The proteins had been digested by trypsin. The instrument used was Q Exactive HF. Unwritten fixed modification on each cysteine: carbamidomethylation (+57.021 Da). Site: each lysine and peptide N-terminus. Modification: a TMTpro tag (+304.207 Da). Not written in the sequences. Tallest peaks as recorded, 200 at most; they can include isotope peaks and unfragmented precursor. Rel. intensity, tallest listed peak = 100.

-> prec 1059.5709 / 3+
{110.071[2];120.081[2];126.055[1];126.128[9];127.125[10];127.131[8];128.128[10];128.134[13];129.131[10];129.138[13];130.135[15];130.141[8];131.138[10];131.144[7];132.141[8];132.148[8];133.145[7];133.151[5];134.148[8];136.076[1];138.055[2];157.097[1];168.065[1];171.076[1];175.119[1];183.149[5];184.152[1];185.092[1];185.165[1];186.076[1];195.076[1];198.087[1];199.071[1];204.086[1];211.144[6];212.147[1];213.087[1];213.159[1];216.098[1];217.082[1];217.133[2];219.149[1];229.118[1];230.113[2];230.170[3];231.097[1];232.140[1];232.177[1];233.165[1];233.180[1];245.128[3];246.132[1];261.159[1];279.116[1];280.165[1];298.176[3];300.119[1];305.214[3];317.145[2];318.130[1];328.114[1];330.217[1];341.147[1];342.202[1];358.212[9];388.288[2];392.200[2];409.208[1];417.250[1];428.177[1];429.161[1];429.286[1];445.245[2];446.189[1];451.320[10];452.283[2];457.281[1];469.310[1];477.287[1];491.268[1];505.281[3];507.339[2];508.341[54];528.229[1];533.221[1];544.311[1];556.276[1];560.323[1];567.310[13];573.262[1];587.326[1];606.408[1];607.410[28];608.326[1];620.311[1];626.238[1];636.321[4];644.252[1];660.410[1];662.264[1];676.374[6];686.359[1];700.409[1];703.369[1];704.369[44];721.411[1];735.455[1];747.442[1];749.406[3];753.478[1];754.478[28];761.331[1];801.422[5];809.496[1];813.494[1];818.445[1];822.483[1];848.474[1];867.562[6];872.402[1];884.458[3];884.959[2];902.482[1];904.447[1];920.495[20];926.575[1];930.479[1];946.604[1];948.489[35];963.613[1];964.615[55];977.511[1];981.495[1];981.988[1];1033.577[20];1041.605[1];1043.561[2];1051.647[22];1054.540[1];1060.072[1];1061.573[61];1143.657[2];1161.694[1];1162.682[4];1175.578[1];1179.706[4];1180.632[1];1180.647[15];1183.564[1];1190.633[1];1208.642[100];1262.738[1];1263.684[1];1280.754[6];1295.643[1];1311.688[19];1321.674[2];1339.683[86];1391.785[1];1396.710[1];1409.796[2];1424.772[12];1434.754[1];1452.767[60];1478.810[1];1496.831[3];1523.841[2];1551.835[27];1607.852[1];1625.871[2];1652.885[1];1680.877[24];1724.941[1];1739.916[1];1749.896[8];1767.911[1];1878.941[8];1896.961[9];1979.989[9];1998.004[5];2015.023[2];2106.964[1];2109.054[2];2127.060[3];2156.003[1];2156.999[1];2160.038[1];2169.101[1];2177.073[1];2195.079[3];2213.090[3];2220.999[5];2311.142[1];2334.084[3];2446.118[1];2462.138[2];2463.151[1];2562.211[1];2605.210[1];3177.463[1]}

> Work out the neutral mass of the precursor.
3175.691 Da, calculated as (m/z − 1.00728) × 3.

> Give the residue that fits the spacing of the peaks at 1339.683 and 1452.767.
The spacing comes out at 113.084. That corresponds to leucine or isoleucine (L/I), residue mass 113.084.

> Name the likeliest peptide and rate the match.
FDHPFIFMIVESETQSPLFVGK
How sure: almost certain, 99%

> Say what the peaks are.
imm H	110.071
imm F	120.081
reporter ion	126.128
reporter ion	127.125
reporter ion	127.131
reporter ion	128.128
reporter ion	128.134
reporter ion	129.131
reporter ion	129.138
reporter ion	130.135
reporter ion	130.141
reporter ion	131.138
reporter ion	131.144
reporter ion	132.141
reporter ion	132.148
reporter ion	133.145
reporter ion	133.151
reporter ion	134.148
VG internal	157.097
PL-CO internal	183.149
PL-CO internal 13C	184.152
SP internal	185.092
IV-CO internal	185.165
QS-H2O internal	198.087
ES-H2O internal	199.071
PL internal	211.144
PL internal 13C	212.147
ET-H2O internal	213.087
IV internal	213.159
QS internal	216.098
ES internal	217.082
PF-CO internal	217.133
VE internal	229.118
TQ internal	230.113
ET internal	231.097
FI-CO internal	233.165
PF internal	245.128
PF internal 13C	246.132
FI internal	261.159
FM internal	279.116
SPL-H2O internal	280.165
SPL internal	298.176
SET-H2O internal	300.119
tag ion	305.214
TQS internal	317.145
SET internal	318.130
IVE internal	342.202
PFI internal	358.212
IFM internal	392.200
LFVG internal	417.250
SPLF internal	445.245
SETQ internal	446.189
y1	451.320
b1	452.283
PLFV internal	457.281
FMIV internal	491.268
PFIF internal	505.281
y2	508.341
b2	567.310
y3	607.410
PFIFM internal	636.321
a3	676.374
b3-H2O	686.359
b3	704.369
PFIFMI internal	749.406
y4	754.478
b4	801.422
y5	867.562
b12^2	884.458
b12^2 13C	884.959
a5	920.495
b5-H2O	930.479
b5	948.489
y6	964.615
a6	1033.577
b6-H2O	1043.561
y7	1051.647
b6	1061.573
y8-H2O	1161.694
y8-NH3	1162.682
y8	1179.706
a7	1180.647
b7-H2O	1190.633
b7	1208.642
y9-H2O	1262.738
y9	1280.754
a8	1311.688
b8-H2O	1321.674
b8	1339.683
y10-H2O	1391.785
y10	1409.796
a9	1424.772
b9-H2O	1434.754
b9	1452.767
y11-H2O	1478.810
y11	1496.831
a10	1523.841
b10	1551.835
y12-H2O	1607.852
y12	1625.871
a11	1652.885
b11	1680.877
y13	1724.941
a12	1739.916
b12-H2O	1749.896
b12	1767.911
b13-H2O	1878.941
b13	1896.961
b14-H2O	1979.989
b14	1998.004
b16-H2O	2195.079
b16	2213.090